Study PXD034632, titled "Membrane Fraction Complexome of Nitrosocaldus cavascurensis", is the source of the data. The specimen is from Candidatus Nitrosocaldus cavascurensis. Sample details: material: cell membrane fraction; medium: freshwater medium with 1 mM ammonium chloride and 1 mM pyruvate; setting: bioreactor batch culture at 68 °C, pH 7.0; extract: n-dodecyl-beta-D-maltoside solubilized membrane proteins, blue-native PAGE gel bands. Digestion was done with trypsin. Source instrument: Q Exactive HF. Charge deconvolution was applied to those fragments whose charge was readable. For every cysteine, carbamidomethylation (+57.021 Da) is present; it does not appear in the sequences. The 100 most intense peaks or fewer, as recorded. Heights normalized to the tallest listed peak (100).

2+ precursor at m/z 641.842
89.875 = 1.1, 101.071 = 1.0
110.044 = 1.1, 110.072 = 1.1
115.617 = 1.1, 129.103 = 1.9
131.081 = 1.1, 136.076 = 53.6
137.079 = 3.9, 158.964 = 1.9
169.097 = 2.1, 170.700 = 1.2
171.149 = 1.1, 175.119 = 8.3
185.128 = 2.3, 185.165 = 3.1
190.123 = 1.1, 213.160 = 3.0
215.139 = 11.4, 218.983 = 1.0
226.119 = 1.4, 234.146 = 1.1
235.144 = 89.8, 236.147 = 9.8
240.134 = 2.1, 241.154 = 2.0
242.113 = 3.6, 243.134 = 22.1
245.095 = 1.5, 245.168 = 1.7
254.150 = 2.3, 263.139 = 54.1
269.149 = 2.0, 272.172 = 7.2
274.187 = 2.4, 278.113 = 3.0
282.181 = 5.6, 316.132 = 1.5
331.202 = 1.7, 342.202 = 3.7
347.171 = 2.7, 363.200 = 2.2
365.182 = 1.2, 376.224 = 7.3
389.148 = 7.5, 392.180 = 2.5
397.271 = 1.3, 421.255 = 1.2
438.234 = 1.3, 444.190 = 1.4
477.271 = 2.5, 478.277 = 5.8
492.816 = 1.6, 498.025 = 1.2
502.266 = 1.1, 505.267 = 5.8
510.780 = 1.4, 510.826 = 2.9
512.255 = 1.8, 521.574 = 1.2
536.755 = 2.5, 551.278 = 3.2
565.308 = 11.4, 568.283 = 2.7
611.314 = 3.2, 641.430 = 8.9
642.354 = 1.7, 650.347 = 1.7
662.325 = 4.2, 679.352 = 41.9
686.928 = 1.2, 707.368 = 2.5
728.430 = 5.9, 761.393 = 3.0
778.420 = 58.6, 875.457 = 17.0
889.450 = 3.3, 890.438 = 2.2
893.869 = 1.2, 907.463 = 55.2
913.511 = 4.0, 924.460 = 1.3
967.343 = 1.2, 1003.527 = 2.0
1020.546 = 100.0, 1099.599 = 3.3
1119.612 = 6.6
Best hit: YVLEVNSGFVR
Probability correct: 99%
Chemical formula: C59H91N15O17; Explained intensity: 80%; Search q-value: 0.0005; Protein match: DUF192 domain-containing protein (NCAV_0430, A0A2K5APR3); Measured neutral mass: 1281.669 Da; Order not fixed by the main ion series: none
Explained peaks:
y1+: 175.12
y2+: 274.19
y3+: 421.26
y4+: 478.28
y5+: 565.31
y6+: 679.35
y7+: 778.42
y8+: 907.46
y9+: 1020.55
y9++: 510.78
y10+: 1119.61
b2+: 263.14
b3+: 376.22
b4+: 505.27
y6-NH3+: 662.33
y7-NH3+: 761.39
y8-H2O+: 889.45
y8-NH3+: 890.44
y9-NH3+: 1003.53
y9-NH3++: 502.27
a2+: 235.14
a4+: 477.27
int(VL-CO): 185.17
int(VL): 213.16
int(LE-CO): 215.14
int(LE): 243.13
int(VLE): 342.20
Y immonium: 136.08
Y immonium isotope: 137.08
a2+ isotope: 236.15